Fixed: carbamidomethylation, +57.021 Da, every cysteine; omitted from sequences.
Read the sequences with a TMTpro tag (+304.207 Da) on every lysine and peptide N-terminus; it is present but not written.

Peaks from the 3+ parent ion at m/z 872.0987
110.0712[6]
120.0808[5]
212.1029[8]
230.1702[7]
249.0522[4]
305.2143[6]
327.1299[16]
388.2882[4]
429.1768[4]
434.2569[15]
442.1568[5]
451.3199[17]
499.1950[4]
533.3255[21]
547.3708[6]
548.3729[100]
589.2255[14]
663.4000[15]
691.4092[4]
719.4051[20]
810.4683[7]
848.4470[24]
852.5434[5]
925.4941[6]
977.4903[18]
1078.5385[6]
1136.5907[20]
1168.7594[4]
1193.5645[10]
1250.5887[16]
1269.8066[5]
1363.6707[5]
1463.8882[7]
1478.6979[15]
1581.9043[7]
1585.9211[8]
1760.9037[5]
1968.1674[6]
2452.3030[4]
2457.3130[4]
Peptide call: EVWEETDGLDPNDFDPK [near certain]
Monoisotopic mass: 2613.2732 Da
Precursor error: +0.4 ppm
Explained intensity: 81%
Bonds covered: 15 of 16
Protein: Nucleobindin-2 (Nucb2, Q9JI85)
Protein positions: 231-247
Taxon: Rattus norvegicus
Neutral mass: 2613.274 Da
Ions assigned:
110.0712[6] <?>
120.0808[5] <Imm-F>
212.1029[8] <PN internal>
230.1702[7] <?>
249.0522[4] <?>
305.2143[6] <whole tag>
327.1299[16] <DPN internal>
388.2882[4] <?>
429.1768[4] <?>
434.2569[15] <b1>
442.1568[5] <DPND internal>
451.3199[17] <y1>
499.1950[4] <?>
533.3255[21] <b2>
547.3708[6] <?>
548.3729[100] <y2>
589.2255[14] <PNDFD internal>
663.4000[15] <y3>
691.4092[4] <a3>
719.4051[20] <b3>
810.4683[7] <y4>
848.4470[24] <b4>
852.5434[5] <?>
925.4941[6] <y5>
977.4903[18] <b5>
1078.5385[6] <b6>
1136.5907[20] <y7>
1168.7594[4] <?>
1193.5645[10] <b7>
1250.5887[16] <b8>
1269.8066[5] <?>
1363.6707[5] <b9>
1463.8882[7] <?>
1478.6979[15] <b10>
1581.9043[7] <?>
1585.9211[8] <?>
1760.9037[5] <?>
1968.1674[6] <?>
2452.3030[4] <?>
2457.3130[4] <?>

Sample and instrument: The sample was sourced from Rattus norvegicus. Conditions of this sample: material: hippocampus; time: young adult (8 weeks old at start); tmt mix: ethanol gavage and water gavage rats; fraction: 9. Enzyme used for proteolysis: trypsin. Instrument for these spectra: Q Exactive HF.